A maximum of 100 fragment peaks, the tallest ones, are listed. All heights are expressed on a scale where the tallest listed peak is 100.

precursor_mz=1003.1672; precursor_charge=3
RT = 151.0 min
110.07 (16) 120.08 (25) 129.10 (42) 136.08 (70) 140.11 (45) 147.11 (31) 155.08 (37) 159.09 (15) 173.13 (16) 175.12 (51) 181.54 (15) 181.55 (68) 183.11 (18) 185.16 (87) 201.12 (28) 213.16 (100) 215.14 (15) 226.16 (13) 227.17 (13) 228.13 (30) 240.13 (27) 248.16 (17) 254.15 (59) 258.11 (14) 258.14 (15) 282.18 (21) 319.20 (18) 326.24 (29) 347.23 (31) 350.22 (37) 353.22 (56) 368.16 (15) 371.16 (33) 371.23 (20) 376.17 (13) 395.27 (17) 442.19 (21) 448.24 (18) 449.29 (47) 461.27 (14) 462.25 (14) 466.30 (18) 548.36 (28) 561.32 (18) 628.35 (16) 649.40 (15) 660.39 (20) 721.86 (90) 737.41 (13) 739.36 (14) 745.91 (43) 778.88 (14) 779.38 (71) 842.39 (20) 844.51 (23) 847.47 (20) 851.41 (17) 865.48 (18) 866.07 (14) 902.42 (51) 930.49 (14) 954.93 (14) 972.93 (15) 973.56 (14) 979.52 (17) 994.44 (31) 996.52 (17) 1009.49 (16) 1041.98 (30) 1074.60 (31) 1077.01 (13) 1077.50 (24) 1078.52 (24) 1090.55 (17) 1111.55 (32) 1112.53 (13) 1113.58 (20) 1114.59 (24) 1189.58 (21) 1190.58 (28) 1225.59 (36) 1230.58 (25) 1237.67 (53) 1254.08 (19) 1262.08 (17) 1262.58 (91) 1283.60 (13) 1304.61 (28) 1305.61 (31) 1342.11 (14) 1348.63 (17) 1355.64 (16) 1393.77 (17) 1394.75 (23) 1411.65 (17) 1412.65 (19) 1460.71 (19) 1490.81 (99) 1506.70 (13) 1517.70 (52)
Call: VIHVVTSEMDNYEPGVYTEK[Propionyl]VLEATK (prob. 0.90)
Modified residues: propionylation on K20 | Formula: C134H211N31O45S | Theoretical neutral mass: 3006.4896 Da | Precursor mass error: -3.3 ppm | Cleavages seen: 21 of 25 | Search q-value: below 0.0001 | Source protein: Catenin alpha-1 (CTNNA1, P35221) | Species: Homo sapiens | Measured neutral mass: 3006.480 Da | Order not shown by the fragments: V1-I2, S7-E8, Y12-E13, G15-V16
Annotated peaks: y1 = 147.11 | y2 = 248.16 | y3 = 319.20 | y4 = 448.24 | y5 = 561.32 | y6 = 660.39 | y7 = 844.51 | y8 = 973.56 | y9 = 1074.60 | y10 = 1237.67 | y12 = 1393.77 | y13 = 1490.81 | y13++ = 745.91 | y21++ = 1230.58 | b2 = 213.16 | b3 = 350.22 | b4 = 449.29 | b5 = 548.36 | b6 = 649.40 | b8 = 865.48 | b9 = 996.52 | b10 = 1111.55 | b11 = 1225.59 | b13 = 1517.70 | y1-H2O = 129.10 | b8-H2O = 847.47 | a2 = 185.16 | internal PGV = 254.15 | immonium H = 110.07 | immonium Y = 136.08

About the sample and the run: The study's record names Escherichia coli and Homo sapiens. The sample: strain: A549; material: cells; treatment: no fixation; dose: 1 mM labeling reagent; time: 30 min labeling; medium: Ham's F-12K with 10% FBS. The digest was prepared with trypsin. Peptides were fragmented with HCD and the spectra were recorded on Orbitrap Eclipse.